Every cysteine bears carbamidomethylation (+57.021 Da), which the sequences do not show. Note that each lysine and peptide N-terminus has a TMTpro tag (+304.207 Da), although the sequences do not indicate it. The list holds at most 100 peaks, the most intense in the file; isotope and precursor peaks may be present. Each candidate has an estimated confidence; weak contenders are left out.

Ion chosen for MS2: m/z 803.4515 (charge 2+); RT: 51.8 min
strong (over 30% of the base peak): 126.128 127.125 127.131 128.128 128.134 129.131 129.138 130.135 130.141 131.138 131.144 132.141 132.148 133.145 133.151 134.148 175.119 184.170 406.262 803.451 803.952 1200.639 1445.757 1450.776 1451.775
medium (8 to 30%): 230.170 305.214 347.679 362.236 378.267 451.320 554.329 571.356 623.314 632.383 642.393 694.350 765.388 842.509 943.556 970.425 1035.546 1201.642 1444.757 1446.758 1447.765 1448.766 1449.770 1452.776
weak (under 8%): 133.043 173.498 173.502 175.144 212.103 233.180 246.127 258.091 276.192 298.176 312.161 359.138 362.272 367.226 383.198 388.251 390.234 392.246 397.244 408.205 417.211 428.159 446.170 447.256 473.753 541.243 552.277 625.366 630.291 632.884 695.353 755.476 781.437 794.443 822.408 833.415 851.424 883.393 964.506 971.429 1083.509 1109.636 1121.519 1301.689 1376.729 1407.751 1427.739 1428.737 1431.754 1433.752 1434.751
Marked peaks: 175.119 = y1, 571.356 = y5, 642.393 = y6, 755.476 = y7, 842.509 = y8, 943.556 = y9, 1200.639 = y11, 406.262 = b1, 851.424 = b5, 964.506 = b6, 1035.546 = b7, 554.329 = y5-NH3, 625.366 = y6-NH3, 833.415 = b5-H2O, 378.267 = a1, 794.443 = parent-H2O^2+, 803.451 = parent^2+, 298.176 = int PSL, 359.138 = int PCT, 397.244 = int PSLV, 446.170 = int PCTS, 630.291 = int PCTSIA, 133.043 = imm. C(cam), 305.214 = cleaved tag, 126.128 = tag reporter, 127.125 = tag reporter, 127.131 = tag reporter, 128.128 = tag reporter, 128.134 = tag reporter, 129.131 = tag reporter, 129.138 = tag reporter, 130.135 = tag reporter, 130.141 = tag reporter, 131.138 = tag reporter, 131.144 = tag reporter, 132.141 = tag reporter, 132.148 = tag reporter, 133.145 = tag reporter, 133.151 = tag reporter, 134.148 = tag reporter, 803.952 = parent^2+ isotope, 1201.642 = y11 isotope
Sequence: TPCTSIAPSLVR (confidence 99%)
Modified residues: only the fixed ones
Elemental formula: C63[13C]7H121N17[15N]2O21S
Monoisotopic mass: 1604.8881 Da
Error: +0.2 ppm
Backbone bonds with an ion: 7 of 11
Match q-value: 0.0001
Organism: Rattus norvegicus

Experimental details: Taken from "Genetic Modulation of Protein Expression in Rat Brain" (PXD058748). Organism of origin: Rattus norvegicus. Proteolysis: trypsin. Fragment spectra were generated by HCD and measured on Orbitrap Fusion.